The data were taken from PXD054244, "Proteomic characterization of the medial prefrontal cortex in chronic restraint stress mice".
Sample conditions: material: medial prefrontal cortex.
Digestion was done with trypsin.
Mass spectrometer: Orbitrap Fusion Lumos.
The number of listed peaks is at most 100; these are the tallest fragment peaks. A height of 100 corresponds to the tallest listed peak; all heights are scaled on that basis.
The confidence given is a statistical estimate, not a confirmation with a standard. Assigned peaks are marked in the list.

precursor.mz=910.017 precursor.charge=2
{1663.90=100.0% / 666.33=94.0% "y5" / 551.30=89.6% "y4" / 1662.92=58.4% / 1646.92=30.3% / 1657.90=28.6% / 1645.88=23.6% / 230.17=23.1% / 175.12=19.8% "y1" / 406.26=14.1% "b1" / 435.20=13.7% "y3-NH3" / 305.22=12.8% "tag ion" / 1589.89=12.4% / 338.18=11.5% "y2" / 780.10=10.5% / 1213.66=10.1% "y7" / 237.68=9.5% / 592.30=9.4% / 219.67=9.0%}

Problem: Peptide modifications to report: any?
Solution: Modified: yes (a TMTpro tag on the N-terminus and a TMTpro tag on K4).

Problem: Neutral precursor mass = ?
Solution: Taking the proton mass 1.00728 off the m/z and then multiplying by 2 gives 1818.019 Da.

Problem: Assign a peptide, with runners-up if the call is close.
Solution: (tmtpro)-TLSK(tmtpro)DDVNYR
Probability correct: 0.99

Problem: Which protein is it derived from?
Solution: Phosphatidylserine synthase 1 (Ptdss1, Q99LH2), residues 9 to 18; it is shared, with other genes numbering 1.

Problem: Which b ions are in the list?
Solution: b1.

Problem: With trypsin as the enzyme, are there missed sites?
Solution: Yes, 1; the enzyme did not cut after K4.

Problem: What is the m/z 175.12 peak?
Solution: The signal at m/z 175.12 corresponds to y1, namely the last residue (R), charge 1+.